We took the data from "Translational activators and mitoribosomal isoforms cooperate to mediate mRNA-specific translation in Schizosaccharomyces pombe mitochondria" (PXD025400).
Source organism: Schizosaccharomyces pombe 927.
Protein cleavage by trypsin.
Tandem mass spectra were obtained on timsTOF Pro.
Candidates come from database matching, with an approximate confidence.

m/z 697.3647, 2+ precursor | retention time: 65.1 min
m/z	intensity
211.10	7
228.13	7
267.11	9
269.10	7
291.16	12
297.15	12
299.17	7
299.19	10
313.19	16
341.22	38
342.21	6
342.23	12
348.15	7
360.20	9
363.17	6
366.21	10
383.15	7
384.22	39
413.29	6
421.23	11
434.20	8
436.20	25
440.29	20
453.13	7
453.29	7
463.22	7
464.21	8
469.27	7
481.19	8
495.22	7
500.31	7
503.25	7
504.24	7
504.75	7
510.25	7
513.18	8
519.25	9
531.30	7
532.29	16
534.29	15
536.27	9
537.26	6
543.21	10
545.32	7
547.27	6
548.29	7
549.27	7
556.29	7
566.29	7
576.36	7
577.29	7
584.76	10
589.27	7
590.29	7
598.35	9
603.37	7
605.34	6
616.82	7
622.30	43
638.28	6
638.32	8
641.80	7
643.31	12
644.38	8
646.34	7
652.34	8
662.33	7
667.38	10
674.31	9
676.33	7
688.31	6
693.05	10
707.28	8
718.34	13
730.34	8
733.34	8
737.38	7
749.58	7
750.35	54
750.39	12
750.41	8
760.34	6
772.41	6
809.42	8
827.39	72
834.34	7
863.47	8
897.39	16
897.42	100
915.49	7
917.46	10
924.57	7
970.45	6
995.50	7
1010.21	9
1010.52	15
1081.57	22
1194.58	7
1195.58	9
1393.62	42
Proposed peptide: VVNAIFQSVC(+57.02)TR
ID confidence: high, 99%
Modified residues: carbamidomethylation on C10
Calculated monoisotopic mass: 1392.7184 Da
Backbone bonds with an ion: 7 of 11
Taxon: Schizosaccharomyces pombe
Ion assignments:
- 299.17: int NAI
- 313.19: b3
- 363.17: int FQS
- 366.21: b4-H2O
- 384.22: b4
- 436.20: y3
- 622.30: y5
- 644.38: b6
- 733.34: y6-NH3
- 750.35: y6
- 897.42: y7
- 1010.52: y8
- 1081.57: y9
- 1195.58: y10